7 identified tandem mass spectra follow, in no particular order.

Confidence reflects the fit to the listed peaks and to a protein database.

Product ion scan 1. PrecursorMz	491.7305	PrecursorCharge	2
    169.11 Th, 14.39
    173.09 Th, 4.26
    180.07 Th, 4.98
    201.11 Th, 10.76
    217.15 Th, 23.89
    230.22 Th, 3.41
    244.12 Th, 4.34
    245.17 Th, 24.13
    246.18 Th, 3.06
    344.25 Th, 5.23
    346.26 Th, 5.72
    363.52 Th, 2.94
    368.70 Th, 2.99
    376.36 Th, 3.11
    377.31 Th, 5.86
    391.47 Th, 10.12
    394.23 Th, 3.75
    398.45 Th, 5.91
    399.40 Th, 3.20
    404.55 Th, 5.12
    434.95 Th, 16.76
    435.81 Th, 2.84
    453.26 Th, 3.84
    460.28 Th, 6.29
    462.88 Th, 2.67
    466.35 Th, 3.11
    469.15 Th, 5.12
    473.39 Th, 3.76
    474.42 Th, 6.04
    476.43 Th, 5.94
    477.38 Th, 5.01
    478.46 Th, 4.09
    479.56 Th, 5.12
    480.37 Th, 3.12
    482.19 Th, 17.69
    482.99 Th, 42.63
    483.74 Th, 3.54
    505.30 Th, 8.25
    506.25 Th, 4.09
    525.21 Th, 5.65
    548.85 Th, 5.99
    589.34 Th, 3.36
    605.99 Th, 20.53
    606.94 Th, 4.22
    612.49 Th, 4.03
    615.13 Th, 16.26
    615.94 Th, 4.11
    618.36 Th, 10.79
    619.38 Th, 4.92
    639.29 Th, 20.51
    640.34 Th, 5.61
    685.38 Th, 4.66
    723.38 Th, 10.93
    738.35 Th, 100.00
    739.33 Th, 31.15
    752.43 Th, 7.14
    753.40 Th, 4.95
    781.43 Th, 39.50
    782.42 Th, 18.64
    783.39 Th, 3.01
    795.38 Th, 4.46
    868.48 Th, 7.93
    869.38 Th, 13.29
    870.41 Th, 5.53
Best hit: IMVNMC[+57.0215]SK
Est. probability: 99%
Competing matches: none in contention
Matched peaks:
| m/z | ion |
|---|---|
| 217.15 | a2+ or y2-NH3+ |
| 245.17 | b2+ |
| 344.25 | b3+ |
| 394.23 | y3+ |
| 482.99 | parent-H2O++ |
| 525.21 | y4+ |
| 589.34 | b5+ |
| 639.29 | y5+ |
| 640.34 | y5+ isotope |
| 738.35 | y6+ |
| 739.33 | y6+ isotope |
| 869.38 | y7+ |
| 870.41 | y7+ isotope |

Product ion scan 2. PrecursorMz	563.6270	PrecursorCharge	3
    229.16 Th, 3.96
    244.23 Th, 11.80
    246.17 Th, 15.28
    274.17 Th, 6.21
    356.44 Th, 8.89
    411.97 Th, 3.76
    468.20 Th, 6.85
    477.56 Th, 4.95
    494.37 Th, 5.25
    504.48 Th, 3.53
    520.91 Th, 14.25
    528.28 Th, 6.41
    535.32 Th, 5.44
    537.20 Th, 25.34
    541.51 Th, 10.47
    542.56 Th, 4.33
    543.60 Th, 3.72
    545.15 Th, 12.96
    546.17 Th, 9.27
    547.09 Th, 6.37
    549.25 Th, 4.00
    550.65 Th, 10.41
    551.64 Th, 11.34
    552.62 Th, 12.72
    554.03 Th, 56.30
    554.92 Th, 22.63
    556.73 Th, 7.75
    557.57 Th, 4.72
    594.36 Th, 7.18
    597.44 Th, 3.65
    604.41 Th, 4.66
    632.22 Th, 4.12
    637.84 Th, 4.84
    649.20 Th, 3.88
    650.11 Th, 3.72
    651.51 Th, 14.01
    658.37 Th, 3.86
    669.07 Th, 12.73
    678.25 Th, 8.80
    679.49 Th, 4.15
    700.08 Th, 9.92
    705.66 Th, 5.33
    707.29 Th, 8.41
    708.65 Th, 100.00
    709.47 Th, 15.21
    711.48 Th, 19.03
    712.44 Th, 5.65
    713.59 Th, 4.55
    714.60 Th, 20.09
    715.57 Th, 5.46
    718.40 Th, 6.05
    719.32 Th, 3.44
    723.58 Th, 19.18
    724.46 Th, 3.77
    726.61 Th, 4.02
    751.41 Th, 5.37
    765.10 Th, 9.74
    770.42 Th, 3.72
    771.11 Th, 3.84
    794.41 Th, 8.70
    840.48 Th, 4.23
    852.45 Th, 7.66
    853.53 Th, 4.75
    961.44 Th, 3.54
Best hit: C[+57.0215]LNNFSIEPLKEPK
Est. probability: 99%
Competing matches: none in contention
Matched peaks:
| m/z | ion |
|---|---|
| 244.23 | y2+ |
| 246.17 | a2+ |
| 274.17 | b2+ |
| 356.44 | y6++ |
| 520.91 | y9++ |
| 594.36 | y10++ |
| 632.22 | b5-NH3+ |
| 649.20 | b5+ |
| 651.51 | y11++ |
| 708.65 | y12++ |
| 711.48 | y6+ |
| 712.44 | y6+ isotope |
| 714.60 | b12-H2O++ |
| 718.40 | b6-H2O+ |
| 723.58 | b12++ |
| 765.10 | y13++ |
| 840.48 | y7+ |

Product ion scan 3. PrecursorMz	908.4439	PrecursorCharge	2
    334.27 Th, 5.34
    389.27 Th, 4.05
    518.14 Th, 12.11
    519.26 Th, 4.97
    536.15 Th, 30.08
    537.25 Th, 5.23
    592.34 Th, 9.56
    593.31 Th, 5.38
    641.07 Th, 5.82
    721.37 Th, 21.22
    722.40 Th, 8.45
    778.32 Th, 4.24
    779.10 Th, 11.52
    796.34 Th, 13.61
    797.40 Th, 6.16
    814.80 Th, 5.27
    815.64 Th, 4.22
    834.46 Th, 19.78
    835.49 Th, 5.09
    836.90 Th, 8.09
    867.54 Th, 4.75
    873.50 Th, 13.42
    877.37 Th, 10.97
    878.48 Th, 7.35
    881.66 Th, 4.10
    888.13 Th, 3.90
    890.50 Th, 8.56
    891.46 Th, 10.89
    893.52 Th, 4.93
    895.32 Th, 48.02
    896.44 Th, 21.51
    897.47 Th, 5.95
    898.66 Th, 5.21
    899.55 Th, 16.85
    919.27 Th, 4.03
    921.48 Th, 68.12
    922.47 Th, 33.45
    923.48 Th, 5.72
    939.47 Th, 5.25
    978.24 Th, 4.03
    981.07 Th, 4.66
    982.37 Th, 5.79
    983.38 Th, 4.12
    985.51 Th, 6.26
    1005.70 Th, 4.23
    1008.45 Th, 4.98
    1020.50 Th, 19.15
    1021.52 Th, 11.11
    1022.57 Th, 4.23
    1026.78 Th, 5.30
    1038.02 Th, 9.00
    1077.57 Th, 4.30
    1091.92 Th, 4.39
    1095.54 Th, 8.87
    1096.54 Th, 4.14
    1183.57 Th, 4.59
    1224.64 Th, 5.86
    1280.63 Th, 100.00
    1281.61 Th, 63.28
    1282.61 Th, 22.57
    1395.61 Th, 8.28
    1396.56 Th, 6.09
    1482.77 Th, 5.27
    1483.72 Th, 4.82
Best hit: FGESDPYVSIEFQGIK
Est. probability: 99%
Competing matches: none in contention
Matched peaks:
| m/z | ion |
|---|---|
| 518.14 | b5-H2O+ |
| 519.26 | b5-H2O+ isotope |
| 536.15 | b5+ |
| 537.25 | b5+ isotope |
| 592.34 | y5+ |
| 641.07 | y11++ |
| 721.37 | y6+ |
| 722.40 | y6+ isotope |
| 778.32 | b7-H2O+ |
| 796.34 | b7+ |
| 797.40 | b7+ isotope |
| 834.46 | y7+ |
| 835.49 | y7+ isotope |
| 877.37 | b8-H2O+ |
| 878.48 | b8-H2O+ isotope |
| 895.32 | b8+ |
| 896.44 | b8+ isotope |
| 899.55 | parent-H2O++ |
| 921.48 | y8+ |
| 922.47 | y8+ isotope |
| 982.37 | b9+ |
| 983.38 | b9+ isotope |
| 1020.50 | y9+ |
| 1021.52 | y9+ isotope |
| 1077.57 | b10-H2O+ |
| 1095.54 | b10+ |
| 1096.54 | b10+ isotope |
| 1183.57 | y10+ |
| 1224.64 | b11+ |
| 1280.63 | y11+ |
| 1281.61 | y11+ isotope |
| 1395.61 | y12+ |
| 1396.56 | y12+ isotope |
| 1482.77 | y13+ |
| 1483.72 | y13+ isotope |

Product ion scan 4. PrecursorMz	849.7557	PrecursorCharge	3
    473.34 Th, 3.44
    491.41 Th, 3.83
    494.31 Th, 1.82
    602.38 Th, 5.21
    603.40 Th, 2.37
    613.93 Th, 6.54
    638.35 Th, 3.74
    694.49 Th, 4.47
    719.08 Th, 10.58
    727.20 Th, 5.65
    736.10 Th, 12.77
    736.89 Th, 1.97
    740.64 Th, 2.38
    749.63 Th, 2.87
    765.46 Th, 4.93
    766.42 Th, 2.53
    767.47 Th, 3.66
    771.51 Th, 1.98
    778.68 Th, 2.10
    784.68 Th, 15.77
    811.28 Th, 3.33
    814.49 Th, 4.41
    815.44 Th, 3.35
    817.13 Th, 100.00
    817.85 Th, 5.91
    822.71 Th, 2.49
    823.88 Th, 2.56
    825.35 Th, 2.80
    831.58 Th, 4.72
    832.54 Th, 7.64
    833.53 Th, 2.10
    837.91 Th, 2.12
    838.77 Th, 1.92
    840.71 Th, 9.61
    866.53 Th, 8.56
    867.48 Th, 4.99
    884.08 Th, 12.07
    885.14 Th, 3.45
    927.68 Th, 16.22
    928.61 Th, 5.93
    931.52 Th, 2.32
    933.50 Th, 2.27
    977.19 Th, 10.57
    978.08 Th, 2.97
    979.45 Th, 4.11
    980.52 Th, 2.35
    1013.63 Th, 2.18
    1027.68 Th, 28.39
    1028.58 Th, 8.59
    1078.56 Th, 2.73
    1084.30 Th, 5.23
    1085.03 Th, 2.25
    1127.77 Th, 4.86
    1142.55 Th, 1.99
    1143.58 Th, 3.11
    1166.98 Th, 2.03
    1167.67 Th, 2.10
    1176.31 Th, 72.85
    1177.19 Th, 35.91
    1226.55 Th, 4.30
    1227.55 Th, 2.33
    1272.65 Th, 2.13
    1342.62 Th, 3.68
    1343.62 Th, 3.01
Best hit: VPPSITVSPEGGYQDIETTNMRR
Est. probability: 90%
Competing matches: none in contention
Matched peaks:
| m/z | ion |
|---|---|
| 494.31 | b5+ |
| 694.49 | b7+ |
| 784.68 | y21+++ |
| 817.13 | y22+++ |
| 884.08 | y15++ |
| 927.68 | y16++ |
| 977.19 | y17++ |
| 1027.68 | y18++ |
| 1127.77 | y20++ |
| 1176.31 | y21++ |

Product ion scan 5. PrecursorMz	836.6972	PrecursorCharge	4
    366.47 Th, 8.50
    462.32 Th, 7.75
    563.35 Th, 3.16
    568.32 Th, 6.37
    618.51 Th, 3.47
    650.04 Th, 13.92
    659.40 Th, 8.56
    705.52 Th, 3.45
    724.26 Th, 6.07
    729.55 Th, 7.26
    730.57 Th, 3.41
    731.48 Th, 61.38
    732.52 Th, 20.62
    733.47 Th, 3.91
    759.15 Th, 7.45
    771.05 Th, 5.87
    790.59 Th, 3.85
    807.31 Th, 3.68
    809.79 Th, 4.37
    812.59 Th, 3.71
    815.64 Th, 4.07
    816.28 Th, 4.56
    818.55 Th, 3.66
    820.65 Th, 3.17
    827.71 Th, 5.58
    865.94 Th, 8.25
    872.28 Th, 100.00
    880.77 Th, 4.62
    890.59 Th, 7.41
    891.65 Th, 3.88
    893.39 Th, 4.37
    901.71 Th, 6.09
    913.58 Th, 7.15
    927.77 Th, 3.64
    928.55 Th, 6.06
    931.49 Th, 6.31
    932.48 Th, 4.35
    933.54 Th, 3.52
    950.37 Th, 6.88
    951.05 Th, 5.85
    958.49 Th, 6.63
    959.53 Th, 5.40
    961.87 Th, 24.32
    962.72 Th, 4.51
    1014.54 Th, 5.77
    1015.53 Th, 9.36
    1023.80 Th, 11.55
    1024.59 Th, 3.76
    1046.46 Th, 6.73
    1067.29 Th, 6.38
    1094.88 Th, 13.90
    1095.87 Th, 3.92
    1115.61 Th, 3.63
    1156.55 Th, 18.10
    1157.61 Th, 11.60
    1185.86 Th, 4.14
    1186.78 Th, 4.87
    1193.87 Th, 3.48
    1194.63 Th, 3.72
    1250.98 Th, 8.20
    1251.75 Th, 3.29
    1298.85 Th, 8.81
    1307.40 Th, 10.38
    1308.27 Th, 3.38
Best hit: AATPPPPPTTPQPPAPVAASAQPVSGGGIPATPFAK
Est. probability: 90%
Competing matches: none in contention
Matched peaks:
| m/z | ion |
|---|---|
| 366.47 | y7++ |
| 462.32 | y4+ |
| 563.35 | y5+ |
| 650.04 | y14++ |
| 729.55 | b8+ |
| 730.57 | b8+ isotope |
| 731.48 | y7+ |
| 732.52 | y7+ isotope |
| 901.71 | y9+ |
| 931.49 | b10+ |
| 932.48 | b10+ isotope |
| 958.49 | y10+ |
| 961.87 | y21++ |
| 1015.53 | y11+ |
| 1023.80 | b22++ |
| 1094.88 | y24++ |
| 1156.55 | b12+ |
| 1157.61 | b12+ isotope |
| 1193.87 | b26++ |
| 1250.98 | b28++ |
| 1298.85 | y14+ |
| 1307.40 | b29++ |

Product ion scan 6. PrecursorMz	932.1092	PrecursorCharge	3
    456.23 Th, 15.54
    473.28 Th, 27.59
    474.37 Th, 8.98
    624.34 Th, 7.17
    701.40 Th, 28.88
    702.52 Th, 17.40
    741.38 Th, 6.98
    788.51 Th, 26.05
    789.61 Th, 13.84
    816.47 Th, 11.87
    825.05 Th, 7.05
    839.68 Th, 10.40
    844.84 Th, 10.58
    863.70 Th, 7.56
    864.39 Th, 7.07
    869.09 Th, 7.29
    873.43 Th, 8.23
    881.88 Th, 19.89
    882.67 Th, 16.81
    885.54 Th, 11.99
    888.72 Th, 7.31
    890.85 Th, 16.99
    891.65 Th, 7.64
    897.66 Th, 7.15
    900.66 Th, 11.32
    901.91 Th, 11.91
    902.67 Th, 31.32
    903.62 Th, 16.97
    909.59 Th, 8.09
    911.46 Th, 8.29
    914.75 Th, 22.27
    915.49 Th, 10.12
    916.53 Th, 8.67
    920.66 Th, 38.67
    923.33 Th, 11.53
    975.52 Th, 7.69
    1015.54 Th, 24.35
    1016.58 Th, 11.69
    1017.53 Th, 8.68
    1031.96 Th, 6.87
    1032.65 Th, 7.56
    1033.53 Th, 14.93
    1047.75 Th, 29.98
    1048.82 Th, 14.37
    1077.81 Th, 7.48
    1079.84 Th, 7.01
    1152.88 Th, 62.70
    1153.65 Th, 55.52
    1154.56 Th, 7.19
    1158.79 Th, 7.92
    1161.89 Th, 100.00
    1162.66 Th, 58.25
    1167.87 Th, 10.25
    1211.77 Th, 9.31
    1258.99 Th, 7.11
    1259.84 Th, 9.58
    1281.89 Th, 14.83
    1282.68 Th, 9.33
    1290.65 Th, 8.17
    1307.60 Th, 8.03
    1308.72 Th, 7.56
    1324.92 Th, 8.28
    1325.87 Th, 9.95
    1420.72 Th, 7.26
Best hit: STANVPEGYISWDDLMLNSPAADISK
Est. probability: 90%
Competing matches: none in contention
Matched peaks:
| m/z | ion |
|---|---|
| 456.23 | b5-NH3+ |
| 473.28 | b5+ |
| 474.37 | b5+ isotope |
| 701.40 | y7+ |
| 788.51 | y8+ |
| 789.61 | y8+ isotope |
| 825.05 | b15++ |
| 902.67 | y9+ |
| 903.62 | y9+ isotope |
| 1015.54 | y10+ |
| 1016.58 | y10+ isotope |
| 1032.65 | b10+ |
| 1047.75 | b19++ |
| 1161.89 | y21++ |
| 1259.84 | y12+ or y23-NH3++ |
| 1324.92 | b25++ |
| 1420.72 | b13+ |

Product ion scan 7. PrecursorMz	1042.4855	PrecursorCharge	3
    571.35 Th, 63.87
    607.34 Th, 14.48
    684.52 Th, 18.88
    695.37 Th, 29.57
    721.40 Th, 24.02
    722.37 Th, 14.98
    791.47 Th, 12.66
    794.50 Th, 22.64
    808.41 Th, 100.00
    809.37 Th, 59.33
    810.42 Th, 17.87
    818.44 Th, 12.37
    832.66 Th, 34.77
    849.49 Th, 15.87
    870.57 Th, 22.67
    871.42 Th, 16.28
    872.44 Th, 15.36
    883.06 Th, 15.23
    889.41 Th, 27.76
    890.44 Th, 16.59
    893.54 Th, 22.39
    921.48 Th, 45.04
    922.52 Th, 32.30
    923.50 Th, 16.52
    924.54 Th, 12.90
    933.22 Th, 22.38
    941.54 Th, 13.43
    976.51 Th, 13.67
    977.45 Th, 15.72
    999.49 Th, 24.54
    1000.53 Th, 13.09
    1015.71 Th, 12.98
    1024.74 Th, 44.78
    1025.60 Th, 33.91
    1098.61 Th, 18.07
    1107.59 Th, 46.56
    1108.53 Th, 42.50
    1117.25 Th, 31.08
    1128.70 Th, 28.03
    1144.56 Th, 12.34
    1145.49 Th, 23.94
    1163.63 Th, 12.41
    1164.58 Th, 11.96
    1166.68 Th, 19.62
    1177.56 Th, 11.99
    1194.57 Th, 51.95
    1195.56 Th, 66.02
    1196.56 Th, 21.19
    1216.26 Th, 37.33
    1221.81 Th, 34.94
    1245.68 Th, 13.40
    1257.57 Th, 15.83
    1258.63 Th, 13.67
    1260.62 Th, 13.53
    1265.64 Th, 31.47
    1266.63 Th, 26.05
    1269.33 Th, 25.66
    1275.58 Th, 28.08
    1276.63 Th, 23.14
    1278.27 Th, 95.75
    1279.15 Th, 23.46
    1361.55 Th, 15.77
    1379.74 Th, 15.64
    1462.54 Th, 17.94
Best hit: DIYDIAGHEMTDTPQESDDVVVSINSFK
Est. probability: 90%
Competing matches: none in contention
Matched peaks:
| m/z | ion |
|---|---|
| 695.37 | y6+ |
| 794.50 | y7+ |
| 832.66 | y15++ |
| 883.06 | y16++ |
| 893.54 | y8+ |
| 1107.59 | y10+ |
| 1117.25 | b20++ |
| 1145.49 | b10+ |
| 1166.68 | b21++ |
| 1216.26 | b22++ |
| 1361.55 | b12+ |
| 1462.54 | b13+ |

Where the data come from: Biological source: Magallana gigas. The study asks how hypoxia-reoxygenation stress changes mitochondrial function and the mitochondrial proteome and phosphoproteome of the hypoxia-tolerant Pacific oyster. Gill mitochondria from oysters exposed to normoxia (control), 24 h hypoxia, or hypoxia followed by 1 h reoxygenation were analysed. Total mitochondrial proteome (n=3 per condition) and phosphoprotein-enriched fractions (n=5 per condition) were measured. Enzymatic digestion was performed using trypsin. Expect fragment mass errors of up to 0.5 m/z.